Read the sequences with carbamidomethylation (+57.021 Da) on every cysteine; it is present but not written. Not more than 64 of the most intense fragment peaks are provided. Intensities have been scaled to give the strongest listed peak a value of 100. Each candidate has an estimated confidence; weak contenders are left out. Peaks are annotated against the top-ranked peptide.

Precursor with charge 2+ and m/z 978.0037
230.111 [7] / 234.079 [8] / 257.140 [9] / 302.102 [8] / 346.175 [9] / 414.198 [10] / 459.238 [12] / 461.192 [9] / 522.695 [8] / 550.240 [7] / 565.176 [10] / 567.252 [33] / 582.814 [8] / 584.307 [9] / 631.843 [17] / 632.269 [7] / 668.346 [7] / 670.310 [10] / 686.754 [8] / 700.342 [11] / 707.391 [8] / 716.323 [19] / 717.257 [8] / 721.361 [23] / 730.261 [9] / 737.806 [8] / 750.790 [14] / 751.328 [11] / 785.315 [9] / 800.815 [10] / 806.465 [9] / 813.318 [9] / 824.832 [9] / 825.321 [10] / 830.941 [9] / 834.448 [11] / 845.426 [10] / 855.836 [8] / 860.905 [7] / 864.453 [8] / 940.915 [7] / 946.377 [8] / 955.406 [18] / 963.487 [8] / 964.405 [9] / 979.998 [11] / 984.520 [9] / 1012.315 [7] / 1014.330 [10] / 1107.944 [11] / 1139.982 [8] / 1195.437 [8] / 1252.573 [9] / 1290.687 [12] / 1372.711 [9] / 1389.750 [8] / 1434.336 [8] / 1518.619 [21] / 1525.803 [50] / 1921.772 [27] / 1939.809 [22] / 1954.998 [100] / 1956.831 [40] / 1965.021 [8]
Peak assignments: 567.25 [y4], 864.45 [y14^2], 584.31 [b5], 721.36 [b6 +H], 834.45 [b7 +I], 1525.80 [b13], 1955.00 [p]
First choice: NLVEQHIQDIVVHYTF, tentative

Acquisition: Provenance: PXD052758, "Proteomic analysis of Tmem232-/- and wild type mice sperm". Taxonomy: Mus musculus. Conditions of this sample: material: sperm from caudal epididymis; time: 8 weeks old; multiplexed genotypes: Tmem232 knockout and wild type. Proteins were cut into peptides with trypsin. Acquisition instrument: timsTOF Pro. Fragment peaks have been charge-reduced to 1+ wherever their charge could be determined.